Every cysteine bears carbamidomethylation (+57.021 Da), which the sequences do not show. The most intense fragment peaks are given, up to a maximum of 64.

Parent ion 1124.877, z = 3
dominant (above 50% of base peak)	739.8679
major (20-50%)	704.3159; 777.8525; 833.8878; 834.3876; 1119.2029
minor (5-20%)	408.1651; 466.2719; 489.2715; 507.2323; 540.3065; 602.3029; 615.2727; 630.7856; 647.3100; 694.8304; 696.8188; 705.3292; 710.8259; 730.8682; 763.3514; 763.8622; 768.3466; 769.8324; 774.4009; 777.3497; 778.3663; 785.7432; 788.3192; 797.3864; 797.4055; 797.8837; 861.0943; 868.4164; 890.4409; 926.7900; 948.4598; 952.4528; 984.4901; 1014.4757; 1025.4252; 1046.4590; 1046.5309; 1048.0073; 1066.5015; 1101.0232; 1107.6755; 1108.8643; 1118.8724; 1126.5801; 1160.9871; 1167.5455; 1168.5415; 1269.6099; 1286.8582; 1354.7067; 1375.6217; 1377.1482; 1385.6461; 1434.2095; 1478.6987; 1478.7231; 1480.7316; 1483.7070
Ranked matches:
#1 EMFVLGDKNDQEFLLDPTVTNESFHFATK: 0.90
Mods: none
Peak annotations: 466.27: y4 | 1478.72: y13 | 739.87: y13++ | 797.39: y14++ +D | 1377.15: y24++ | 408.17: b3 +EMF | 507.23: b4 +V | 777.35: b13++ | 833.89: b14++ +L | 890.44: b15++ +L | 1385.65: b24++ | 948.46: y8-H2O | 730.87: y13-H2O++ | 602.30: b5-H2O | 630.79: b11-NH3++ | 768.35: b13-H2O++ | 1118.87: p-H2O+++ | 1119.20: p-NH3+++ | 489.27: internal FLLD | 797.88: y14++ 13C | 834.39: b14++ 13C

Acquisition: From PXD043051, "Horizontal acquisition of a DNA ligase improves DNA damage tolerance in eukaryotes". Sample: Adineta vaga. Recorded for this sample: material: whole animal soluble protein extract. Protease: trypsin. Data were collected on timsTOF Pro.